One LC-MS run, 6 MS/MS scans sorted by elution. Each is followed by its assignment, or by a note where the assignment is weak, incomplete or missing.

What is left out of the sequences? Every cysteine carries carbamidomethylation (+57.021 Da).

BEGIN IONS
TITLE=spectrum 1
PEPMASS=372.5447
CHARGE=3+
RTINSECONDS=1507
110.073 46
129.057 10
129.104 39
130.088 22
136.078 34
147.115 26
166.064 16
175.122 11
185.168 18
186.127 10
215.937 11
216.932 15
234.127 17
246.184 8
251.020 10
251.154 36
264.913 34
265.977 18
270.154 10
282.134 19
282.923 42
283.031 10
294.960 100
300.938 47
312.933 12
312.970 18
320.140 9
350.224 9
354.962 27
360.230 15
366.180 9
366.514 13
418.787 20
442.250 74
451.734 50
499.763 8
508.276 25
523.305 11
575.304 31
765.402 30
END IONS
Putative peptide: VIHQNYNVK picked at isotope +1
Reliability: 0.99
Matched peaks:
y(1): 147.12
y(2): 246.18
y(3): 360.23
y(6): 765.40
y(7)++: 451.73
y(8)++: 508.28
b(3): 350.22
y(1)-H2O: 129.10
y(1)-NH3: 130.09
y(8)-NH3++: 499.76
b(5)-NH3: 575.30
a(2): 185.17
imm(H): 110.07
imm(Y): 136.08

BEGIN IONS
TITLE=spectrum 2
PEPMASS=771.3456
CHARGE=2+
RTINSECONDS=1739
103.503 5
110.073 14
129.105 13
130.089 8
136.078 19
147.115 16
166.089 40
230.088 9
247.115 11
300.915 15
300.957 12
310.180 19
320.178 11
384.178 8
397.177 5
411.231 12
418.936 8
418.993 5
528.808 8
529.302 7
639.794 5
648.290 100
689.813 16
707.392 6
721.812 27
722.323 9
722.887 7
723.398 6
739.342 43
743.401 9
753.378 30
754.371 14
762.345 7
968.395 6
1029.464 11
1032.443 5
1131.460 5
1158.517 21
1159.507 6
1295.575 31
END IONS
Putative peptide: VM(ox)HEN(-nh3)GAETYTYK
Reliability: 0.70
Matched peaks:
y(1): 147.12
y(2): 310.18
y(3): 411.23
y(9): 1029.46
y(10): 1158.52
y(11): 1295.58
y(11)++: 648.29
y(12)++: 721.81
b(2): 247.12
b(3): 384.18
b(9): 968.40
b(10): 1131.46
y(1)-H2O: 129.11
y(1)-NH3: 130.09
y(12)-CH4SO++: 689.81
b(3)-CH4SO: 320.18
p-CH4SO++: 739.34
p-H2O++: 762.35
imm(H): 110.07
imm(Y): 136.08

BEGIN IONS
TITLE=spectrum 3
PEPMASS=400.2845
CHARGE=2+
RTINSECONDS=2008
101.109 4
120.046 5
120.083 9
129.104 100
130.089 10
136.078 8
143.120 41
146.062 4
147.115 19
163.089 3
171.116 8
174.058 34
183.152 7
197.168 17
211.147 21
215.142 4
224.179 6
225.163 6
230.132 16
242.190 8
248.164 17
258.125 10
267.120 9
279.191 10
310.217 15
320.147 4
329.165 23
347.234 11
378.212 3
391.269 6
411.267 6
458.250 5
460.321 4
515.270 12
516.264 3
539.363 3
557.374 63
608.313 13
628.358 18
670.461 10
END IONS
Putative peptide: KLPLVTK picked at isotope +1
Reliability: 0.99
Matched peaks:
y(1): 147.12
y(2): 248.16
y(3): 347.23
y(4): 460.32
y(5): 557.37
y(5)++: 279.19
y(6): 670.46
b(2): 242.19
y(1)-H2O: 129.10
y(1)-NH3: 130.09
y(5)-H2O: 539.36
b(2)-H2O: 224.18
b(2)-NH3: 225.16
a(1): 101.11
p-NH3++: 391.27
internal-PLV: 310.22
internal-PLVT: 411.27

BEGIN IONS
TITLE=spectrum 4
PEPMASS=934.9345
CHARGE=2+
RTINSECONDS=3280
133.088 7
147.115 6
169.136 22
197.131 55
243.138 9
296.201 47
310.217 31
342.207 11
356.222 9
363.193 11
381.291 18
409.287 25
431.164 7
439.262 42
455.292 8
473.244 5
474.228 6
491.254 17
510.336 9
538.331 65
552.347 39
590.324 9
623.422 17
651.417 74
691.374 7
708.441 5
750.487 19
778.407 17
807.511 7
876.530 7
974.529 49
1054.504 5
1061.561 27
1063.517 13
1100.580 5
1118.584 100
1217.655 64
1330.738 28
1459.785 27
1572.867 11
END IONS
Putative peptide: unidentified

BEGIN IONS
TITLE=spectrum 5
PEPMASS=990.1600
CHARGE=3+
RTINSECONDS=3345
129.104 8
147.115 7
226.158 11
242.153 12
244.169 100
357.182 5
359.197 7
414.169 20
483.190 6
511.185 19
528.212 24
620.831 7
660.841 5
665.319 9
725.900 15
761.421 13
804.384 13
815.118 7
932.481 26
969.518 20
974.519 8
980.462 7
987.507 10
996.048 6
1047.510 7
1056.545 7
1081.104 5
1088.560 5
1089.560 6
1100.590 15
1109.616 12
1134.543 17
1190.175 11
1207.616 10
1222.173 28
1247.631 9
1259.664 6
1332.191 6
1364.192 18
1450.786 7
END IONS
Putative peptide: LQMVEDRYESLNELLSDPAVTSDTNK picked at isotope +1
Reliability: 0.90
Matched peaks:
y(1): 147.12
y(6): 665.32
y(9): 932.48
y(10): 1047.51
y(11): 1134.54
y(12): 1247.63
b(2): 242.15
b(13)++: 804.38
y(1)-H2O: 129.10

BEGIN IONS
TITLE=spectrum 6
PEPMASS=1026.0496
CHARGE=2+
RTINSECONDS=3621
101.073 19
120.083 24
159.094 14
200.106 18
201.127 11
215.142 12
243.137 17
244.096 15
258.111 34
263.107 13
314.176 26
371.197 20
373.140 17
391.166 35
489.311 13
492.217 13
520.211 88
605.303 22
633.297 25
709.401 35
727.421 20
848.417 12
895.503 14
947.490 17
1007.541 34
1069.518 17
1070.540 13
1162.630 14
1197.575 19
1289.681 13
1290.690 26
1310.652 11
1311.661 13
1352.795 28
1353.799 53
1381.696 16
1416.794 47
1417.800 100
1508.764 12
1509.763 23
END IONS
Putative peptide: FDQEIPM(ox)VELTQILQTK picked at isotope +2
Reliability: 0.75
Matched peaks:
y(4): 489.31
y(12): 1416.79
b(2): 263.11
b(3): 391.17
b(4): 520.21
b(5): 633.30
y(12)-CH4SO: 1352.80
a(4): 492.22
a(5): 605.30
internal-QEI: 371.20
internal-DQE: 373.14
imm(Q): 101.07
imm(F): 120.08
y(12)-CH4SO isotope: 1353.80
y(12) isotope: 1417.80

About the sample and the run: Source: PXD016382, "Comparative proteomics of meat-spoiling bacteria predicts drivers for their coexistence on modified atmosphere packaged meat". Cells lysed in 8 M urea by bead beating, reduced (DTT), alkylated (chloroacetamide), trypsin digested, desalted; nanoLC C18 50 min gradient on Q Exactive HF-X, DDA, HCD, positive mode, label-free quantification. Conditions of this sample: material: bacterial cells; medium: meat simulation medium; time: exponential growth phase. The digestion used trypsin. Instrument used: Q Exactive HF-X. Fragmentation used: HCD.